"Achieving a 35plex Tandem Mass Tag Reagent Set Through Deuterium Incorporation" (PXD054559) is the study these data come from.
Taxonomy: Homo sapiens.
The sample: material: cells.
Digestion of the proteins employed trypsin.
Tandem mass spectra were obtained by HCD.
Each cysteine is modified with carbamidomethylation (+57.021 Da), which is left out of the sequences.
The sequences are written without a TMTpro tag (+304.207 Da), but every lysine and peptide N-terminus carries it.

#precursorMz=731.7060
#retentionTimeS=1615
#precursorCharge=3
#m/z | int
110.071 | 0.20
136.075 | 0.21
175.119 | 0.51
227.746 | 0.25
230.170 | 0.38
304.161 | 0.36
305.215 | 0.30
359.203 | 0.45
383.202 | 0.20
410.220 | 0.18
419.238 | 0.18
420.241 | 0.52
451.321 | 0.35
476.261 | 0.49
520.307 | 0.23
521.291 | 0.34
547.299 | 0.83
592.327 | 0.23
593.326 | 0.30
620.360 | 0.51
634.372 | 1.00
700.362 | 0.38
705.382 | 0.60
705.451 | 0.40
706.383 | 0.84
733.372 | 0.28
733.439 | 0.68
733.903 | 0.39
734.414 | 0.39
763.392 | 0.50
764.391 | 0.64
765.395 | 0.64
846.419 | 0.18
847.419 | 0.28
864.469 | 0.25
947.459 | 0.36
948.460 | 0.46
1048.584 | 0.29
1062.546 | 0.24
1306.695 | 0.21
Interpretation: GTENGVNGTLTSNVADSPR (60%)
Precursor neutral mass: 2192.096 Da
Peak annotations: 175.119 (y1), 305.215 (cleaved tag), 359.203 (y3), 592.327 (b3), 763.392 (b5)